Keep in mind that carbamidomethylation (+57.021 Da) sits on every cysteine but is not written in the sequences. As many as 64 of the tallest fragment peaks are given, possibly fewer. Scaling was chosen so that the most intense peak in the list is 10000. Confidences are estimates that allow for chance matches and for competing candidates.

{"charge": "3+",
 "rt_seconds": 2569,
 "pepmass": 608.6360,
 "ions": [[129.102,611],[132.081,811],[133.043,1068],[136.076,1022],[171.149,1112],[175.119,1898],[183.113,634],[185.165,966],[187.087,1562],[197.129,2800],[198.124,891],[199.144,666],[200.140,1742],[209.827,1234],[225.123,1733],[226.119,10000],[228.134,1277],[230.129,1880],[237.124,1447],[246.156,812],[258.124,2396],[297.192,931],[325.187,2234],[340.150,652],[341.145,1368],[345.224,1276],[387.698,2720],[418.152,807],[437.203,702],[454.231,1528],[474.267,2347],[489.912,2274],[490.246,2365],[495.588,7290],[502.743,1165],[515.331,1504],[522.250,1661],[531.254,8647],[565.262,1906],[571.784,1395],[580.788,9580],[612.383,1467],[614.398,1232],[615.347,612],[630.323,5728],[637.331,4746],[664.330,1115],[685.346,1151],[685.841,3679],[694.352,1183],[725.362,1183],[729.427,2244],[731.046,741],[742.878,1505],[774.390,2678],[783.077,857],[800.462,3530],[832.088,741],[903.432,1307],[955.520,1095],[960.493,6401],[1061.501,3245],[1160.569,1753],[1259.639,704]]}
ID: (-17.03)-QLDPQVVGTEHYEVAR (very strong)
Modified residues: cyclisation to pyroglutamate on the N-terminus; Error: +0.7 ppm; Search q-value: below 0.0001; Protein: ATP synthase subunit beta (atpD, Q0K5M7); Protein's organism: Cupriavidus necator
Explained peaks: 136.076 imm. Y | 171.149 int VV-CO | 175.119 y1 | 197.129 a2 | 198.124 int PQ-CO | 199.144 int VV | 200.140 int QV-CO | 225.123 b2 | 226.119 int PQ | 228.134 int QV | 246.156 y2 | 325.187 int PQV | 340.150 b3 | 341.145 int DPQ | 345.224 y3 | 387.698 y6++ | 437.203 b4 | 454.231 int LDPQ | 474.267 y4 | 495.588 y13+++ | 502.743 y8++ | 522.250 y9-H2O++ | 531.254 y9++ | 565.262 b5 | 571.784 y10-H2O++ | 580.788 y10++ | 630.323 y11++ | 637.331 y5 | 664.330 b6 | 685.346 y12-H2O++ | 685.841 y12-NH3++ | 694.352 y12++ | 742.878 y13++ | 774.390 y6 | 903.432 y7 | 1061.501 y9 | 1160.569 y10 | 1259.639 y11

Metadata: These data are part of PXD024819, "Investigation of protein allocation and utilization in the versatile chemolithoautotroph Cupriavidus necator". Sample source (organism): Cupriavidus necator H16. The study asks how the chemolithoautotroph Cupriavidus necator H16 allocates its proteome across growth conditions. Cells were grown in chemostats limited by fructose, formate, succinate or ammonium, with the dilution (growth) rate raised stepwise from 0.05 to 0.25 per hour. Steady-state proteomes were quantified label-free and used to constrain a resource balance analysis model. Conditions of this sample: strain: H16 (DSM 428); genome: GCA_000009285.2; material: whole cells; setting: chemostat steady state; medium: minimal medium, ammonium limitation (fructose carbon source); dilution rate: 0.20 per hour. The proteins were cleaved with trypsin. Tandem mass spectra were obtained on Q Exactive HF by means of HCD fragmentation.